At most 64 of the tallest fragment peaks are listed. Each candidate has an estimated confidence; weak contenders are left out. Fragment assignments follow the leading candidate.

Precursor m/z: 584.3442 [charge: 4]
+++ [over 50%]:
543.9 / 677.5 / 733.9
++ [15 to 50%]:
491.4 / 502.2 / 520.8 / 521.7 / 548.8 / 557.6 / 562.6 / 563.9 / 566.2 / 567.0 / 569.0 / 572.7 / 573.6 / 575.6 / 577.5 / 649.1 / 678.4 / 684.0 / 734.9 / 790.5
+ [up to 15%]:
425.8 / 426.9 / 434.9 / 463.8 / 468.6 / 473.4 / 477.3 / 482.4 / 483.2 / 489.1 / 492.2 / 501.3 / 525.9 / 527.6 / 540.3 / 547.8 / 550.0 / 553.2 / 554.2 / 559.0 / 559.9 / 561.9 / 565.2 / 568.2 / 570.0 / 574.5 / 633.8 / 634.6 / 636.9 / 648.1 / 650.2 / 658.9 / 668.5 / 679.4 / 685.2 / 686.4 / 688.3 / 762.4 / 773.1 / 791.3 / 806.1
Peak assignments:
  501.3 y4
  463.8 y9++
  520.8 y10++
  577.5 y11++
  677.5 y13++
  733.9 y14++
  790.5 y15++
  648.1 b12++
Proposed peptide: QKTLVGQLLSLLNSSPGPPTRK
Estimated confidence: high
Mods: none
Elemental formula: C103H180N30O31
Precursor mass error: +2.0 ppm
Bond coverage: 7 of 21
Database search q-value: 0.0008
Measured neutral mass: 2333.348 Da

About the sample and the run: The digest was prepared with trypsin. Fragmentation type: CID. Fragment m/z values are accurate only to about 0.5.